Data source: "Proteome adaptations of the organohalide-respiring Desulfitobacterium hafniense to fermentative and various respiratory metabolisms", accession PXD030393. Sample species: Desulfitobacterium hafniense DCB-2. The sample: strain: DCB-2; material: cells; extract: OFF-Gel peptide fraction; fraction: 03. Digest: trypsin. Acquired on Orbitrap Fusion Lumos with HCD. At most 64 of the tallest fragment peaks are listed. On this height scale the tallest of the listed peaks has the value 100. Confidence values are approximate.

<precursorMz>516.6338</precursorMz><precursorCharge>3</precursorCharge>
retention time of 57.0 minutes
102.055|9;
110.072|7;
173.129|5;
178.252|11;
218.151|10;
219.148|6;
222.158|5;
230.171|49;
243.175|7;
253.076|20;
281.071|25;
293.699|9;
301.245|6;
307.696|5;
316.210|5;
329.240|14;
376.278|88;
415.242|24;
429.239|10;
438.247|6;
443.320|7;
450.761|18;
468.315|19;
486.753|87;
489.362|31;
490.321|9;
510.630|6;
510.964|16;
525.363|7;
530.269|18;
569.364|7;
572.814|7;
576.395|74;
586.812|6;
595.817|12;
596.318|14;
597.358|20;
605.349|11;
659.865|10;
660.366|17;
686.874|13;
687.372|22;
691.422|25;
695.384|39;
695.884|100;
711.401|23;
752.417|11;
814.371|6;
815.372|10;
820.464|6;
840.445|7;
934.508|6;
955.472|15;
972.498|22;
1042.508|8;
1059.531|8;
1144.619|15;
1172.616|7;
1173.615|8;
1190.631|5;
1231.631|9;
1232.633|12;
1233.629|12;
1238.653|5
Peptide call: (+229.16)-VRENEDSLK(+229.16) - 0.99
Formula: C60[13C]8H116N16[15N]2O22; Mass error: +4.8 ppm; Share of listed intensity explained: 54%; Bonds covered: 8 of 8; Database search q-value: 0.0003; Protein: Adenine DNA glycosylase (Dhaf_4428, B8FVN1); Measured neutral mass: 1546.880 Da
Assigned peaks: 102.06: imm E, 230.17: cleaved tag, 243.18: b2²⁺, 301.25: a1, 307.70: b3²⁺, 329.24: b1, 376.28: y1, 429.24: b5²⁺, 468.32: b2-NH3, 486.75: b6²⁺, 489.36: y2, 510.63: prec-H2O³⁺, 530.27: b7²⁺, 576.40: y3, 586.81: b8²⁺, 597.36: b3-NH3, 691.42: y4, 711.40: b4-NH3, 820.46: y5, 840.45: b5-NH3, 934.51: y6, 955.47: b6-NH3, 972.50: b6, 1042.51: b7-NH3, 1059.53: b7, 1144.62: a8, 1172.62: b8, 1173.62: b8 isotope